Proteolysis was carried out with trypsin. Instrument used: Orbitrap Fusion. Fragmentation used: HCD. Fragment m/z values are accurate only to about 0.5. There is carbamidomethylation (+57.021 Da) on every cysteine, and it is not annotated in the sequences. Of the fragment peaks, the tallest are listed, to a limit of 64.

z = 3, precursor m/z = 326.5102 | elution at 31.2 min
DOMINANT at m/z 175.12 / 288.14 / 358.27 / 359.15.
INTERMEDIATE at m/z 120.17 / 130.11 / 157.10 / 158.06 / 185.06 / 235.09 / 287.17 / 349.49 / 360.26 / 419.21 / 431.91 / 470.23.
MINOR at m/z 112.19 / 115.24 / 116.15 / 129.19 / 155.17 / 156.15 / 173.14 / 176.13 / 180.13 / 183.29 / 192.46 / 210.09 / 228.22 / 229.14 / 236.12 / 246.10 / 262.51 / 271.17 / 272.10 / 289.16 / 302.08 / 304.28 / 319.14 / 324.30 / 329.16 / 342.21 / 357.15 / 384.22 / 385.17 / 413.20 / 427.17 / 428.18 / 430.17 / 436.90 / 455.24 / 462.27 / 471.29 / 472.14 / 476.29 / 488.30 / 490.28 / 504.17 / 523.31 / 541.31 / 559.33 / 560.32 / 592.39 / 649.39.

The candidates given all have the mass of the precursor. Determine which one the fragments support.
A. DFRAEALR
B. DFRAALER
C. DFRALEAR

Selected: A, DFRAEALR.

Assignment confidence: almost certain, 99%
Peak annotations:
- 175.12: y1
- 288.14: y2
- 359.15: y3
- 488.30: y4
- 559.33: y5
- 358.27: y6(2+)
- 431.91: y7(2+)
- 419.21: b3
- 210.09: b3(2+)
- 490.28: b4
- 157.10: y1-H2O
- 342.21: y3-NH3
- 470.23: y4-H2O
- 541.31: y5-H2O
- 235.09: a2
- 246.10: b4(2+) or b2-NH3
- 271.17: y2-NH3 or y5-H2O(2+)
- 120.17: F immonium
- 360.26: y3 iso1